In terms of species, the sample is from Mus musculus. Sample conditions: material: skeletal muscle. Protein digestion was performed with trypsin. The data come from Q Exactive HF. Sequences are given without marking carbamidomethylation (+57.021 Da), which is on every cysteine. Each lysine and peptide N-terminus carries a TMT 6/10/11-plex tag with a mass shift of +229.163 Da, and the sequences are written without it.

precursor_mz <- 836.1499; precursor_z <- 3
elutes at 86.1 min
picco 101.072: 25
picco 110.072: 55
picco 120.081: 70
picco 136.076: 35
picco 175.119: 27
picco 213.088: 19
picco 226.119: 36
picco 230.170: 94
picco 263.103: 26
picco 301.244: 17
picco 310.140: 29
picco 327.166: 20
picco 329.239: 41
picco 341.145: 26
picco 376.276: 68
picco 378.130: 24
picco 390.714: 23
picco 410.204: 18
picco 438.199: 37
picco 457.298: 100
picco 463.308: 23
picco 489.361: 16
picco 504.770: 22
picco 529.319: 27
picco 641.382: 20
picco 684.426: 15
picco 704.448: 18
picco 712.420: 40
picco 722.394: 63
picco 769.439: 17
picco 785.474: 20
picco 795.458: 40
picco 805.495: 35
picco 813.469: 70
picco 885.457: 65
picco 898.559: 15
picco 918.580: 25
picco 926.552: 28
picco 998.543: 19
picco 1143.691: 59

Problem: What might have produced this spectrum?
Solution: VQPSATLPPDQPQITGLVLFR
Conf.: 99%

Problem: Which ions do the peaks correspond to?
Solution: 457.30 (b2), 230.17 (whole tag), 120.08 (immonium F), 813.47 (b6), 1143.69 (y10), 329.24 (b1), 795.46 (b6-18), 712.42 (b5), 438.20 (internal-PPDQ), 226.12 (internal-QP), 805.50 (y7), 310.14 (internal-PPD), 926.55 (b7), 175.12 (y1), 341.15 (internal-PDQ), 101.07 (immonium Q), 918.58 (y8), 641.38 (b4), 785.47 (a6), 213.09 (internal-PD), 704.45 (y6), 301.24 (a1), 898.56 (a7), 684.43 (a5)